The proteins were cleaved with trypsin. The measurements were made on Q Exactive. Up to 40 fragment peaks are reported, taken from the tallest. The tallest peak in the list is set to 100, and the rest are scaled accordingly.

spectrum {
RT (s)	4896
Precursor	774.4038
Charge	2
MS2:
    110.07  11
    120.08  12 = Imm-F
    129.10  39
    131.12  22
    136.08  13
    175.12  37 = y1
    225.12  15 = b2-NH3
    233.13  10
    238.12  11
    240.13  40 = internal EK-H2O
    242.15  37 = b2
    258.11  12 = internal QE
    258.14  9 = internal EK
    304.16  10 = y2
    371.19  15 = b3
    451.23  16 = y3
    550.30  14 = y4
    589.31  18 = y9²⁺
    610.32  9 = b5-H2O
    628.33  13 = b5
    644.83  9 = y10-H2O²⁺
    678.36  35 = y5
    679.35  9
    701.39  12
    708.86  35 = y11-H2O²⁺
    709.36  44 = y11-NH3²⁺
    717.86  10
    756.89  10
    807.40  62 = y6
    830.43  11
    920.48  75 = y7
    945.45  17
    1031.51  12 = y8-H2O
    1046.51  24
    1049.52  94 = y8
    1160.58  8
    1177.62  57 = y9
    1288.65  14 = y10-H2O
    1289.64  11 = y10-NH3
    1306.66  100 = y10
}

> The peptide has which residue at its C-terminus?
R, that is, arginine.

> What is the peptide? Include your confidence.
IQEKELEQVFER
Conf.: 0.99
Close rivals: -

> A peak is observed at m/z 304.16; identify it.
m/z 304.16: y2, the last 2 residues (ER), charge 1+.

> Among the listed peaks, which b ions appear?
b2, b3 and b5.

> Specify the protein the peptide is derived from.
MICOS complex subunit MIC60 (MEDL_49631, A0A8S3TUH2), residues 455 to 466.